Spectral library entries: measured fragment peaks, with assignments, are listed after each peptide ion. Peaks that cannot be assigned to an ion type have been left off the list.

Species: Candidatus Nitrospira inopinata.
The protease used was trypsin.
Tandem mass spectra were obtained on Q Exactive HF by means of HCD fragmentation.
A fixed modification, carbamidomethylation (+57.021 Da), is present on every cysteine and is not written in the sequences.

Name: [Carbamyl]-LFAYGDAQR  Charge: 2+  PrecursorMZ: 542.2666
MZ=86.097; I=64; ion=imm. L/I
MZ=120.081; I=100; ion=imm. F
MZ=129.103; I=63; ion=a1
MZ=136.076; I=23; ion=imm. Y
MZ=157.097; I=64; ion=b1
MZ=175.119; I=30; ion=y1
MZ=191.118; I=9; ion=internal-FA-CO
MZ=219.113; I=7; ion=internal-FA
MZ=304.166; I=77; ion=b2
MZ=374.215; I=40; ion=y3
MZ=375.202; I=20; ion=b3
MZ=489.241; I=6; ion=y4
MZ=546.264; I=61; ion=y5
MZ=709.327; I=81; ion=y6
MZ=780.364; I=65; ion=y7
MZ=927.433; I=30; ion=y8
Confidence in the match: 0.90

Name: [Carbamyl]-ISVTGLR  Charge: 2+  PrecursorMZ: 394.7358
MZ=72.082; I=40; ion=imm. V
MZ=86.097; I=80; ion=imm. L/I
MZ=129.103; I=100; ion=a1
MZ=157.097; I=27; ion=b1
MZ=173.128; I=10; ion=internal-VT-CO
MZ=175.120; I=17; ion=y1
MZ=201.123; I=11; ion=internal-VT
MZ=226.119; I=10; ion=b2-H2O
MZ=244.129; I=8; ion=b2
MZ=345.225; I=13; ion=y3
MZ=446.273; I=30; ion=y4
MZ=545.341; I=18; ion=y5
MZ=632.374; I=54; ion=y6
Confidence in the match: 0.85